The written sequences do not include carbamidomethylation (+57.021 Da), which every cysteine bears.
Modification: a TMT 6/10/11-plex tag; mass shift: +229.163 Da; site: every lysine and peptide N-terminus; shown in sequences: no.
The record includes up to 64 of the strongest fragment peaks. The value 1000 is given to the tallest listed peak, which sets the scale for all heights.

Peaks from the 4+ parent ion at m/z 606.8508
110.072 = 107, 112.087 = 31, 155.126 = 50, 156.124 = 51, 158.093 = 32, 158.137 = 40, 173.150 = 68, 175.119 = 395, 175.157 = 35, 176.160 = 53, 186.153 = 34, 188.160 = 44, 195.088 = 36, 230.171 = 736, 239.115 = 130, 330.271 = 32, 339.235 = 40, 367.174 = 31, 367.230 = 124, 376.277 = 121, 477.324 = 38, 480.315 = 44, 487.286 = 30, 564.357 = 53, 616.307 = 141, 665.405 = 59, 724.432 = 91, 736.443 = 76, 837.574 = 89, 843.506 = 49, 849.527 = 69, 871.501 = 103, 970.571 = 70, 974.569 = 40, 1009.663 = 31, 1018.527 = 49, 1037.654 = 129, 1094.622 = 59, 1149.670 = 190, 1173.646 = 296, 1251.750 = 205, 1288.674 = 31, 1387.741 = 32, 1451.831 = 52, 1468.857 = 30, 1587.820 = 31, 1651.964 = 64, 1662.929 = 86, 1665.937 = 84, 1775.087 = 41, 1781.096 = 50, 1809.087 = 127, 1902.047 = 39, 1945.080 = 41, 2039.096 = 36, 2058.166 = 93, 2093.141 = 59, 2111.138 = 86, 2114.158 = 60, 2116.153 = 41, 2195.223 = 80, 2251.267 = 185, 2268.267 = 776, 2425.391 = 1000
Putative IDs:
1) HLKAEVDAEKPGATDR (99%)
Calculated mass: 2423.3741 Da; Error: -0.0 ppm; Explained intensity: 40%; Backbone bonds with an ion: 9 of 15; Source protein: Rho guanine nucleotide exchange factor 1 (ARHGEF1, Q92888); Position in protein: 286-301; Protein's organism: Homo sapiens; Neutral mass: 2423.374 Da; Order taken from the database: A4-E5, A8-E9, P11-D15
What each peak is:
230.171: cleaved tag
175.119: y1
1173.646: y9
1251.750: b7
616.307: y6
1037.654: b5
1809.087: b10
367.230: b1
110.072: imm. H
2058.166: y15
837.574: b3
1451.831: b9
1781.096: a10
480.315: b2
1945.080: y14
339.235: a1
158.093: y1-NH3
1387.741: y11
1009.663: a5
1288.674: y10
1587.820: y13
112.087: imm. R-NH3
487.286: y7++

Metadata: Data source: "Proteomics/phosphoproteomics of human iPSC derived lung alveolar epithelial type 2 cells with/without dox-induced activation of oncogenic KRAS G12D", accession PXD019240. Sample from Homo sapiens. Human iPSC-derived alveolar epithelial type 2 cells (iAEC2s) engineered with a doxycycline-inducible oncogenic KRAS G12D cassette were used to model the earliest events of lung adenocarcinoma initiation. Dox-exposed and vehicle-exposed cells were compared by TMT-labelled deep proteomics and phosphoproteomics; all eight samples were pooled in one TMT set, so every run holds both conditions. Experimental condition: strain: iPSC line with NKX2-1 GFP and SFTPC tdTomato reporters; material: iPSC-derived alveolar epithelial type 2 cells; genotype: doxycycline-inducible KRAS G12D in AAVS1; extract: whole proteome; tmt mix: doxycycline vs vehicle. The peptides result from digestion with trypsin. The mass spectrometer was Q Exactive HF-X. Fragment m/z values are singly charged equivalents where a charge could be assigned, and as recorded otherwise.